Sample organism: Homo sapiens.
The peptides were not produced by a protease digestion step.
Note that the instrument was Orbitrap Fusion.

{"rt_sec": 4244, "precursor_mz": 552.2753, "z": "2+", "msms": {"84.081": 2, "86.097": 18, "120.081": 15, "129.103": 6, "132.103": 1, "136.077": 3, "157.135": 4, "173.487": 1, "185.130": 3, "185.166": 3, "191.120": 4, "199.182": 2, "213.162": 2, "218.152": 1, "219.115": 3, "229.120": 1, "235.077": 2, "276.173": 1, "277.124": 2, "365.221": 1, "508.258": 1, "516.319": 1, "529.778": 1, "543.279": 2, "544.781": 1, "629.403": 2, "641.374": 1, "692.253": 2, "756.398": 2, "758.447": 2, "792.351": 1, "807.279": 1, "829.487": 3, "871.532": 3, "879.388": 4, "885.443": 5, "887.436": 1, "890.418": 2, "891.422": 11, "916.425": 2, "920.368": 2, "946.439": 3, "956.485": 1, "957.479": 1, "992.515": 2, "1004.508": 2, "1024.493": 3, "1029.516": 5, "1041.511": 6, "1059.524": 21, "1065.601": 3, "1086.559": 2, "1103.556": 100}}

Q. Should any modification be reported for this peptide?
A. None.

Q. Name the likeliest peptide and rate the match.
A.
#1 FAEDYIFKA (99%)

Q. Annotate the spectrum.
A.
* 1103.56 = prec
* 86.10 = imm(L/I)
* 120.08 = imm(F)
* 885.44 = y7
* 191.12 = a2
* 136.08 = imm(Y)
* 219.12 = b2
* 543.28 = prec-H2O(2+)
* 84.08 = imm(K-NH3)
* 756.40 = y6
* 365.22 = y3
* 956.49 = y8
* 218.15 = y2
* 641.37 = y5

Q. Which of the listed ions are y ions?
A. y2, y3, y5, y6, y7 and y8.

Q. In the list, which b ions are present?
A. b2.

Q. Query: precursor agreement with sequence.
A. Calc. m/z 552.2740, error +2.3 ppm.

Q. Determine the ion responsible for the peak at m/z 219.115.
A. m/z 219.115 is identified as b2, representing the first 2 residues (FA), charge 1+.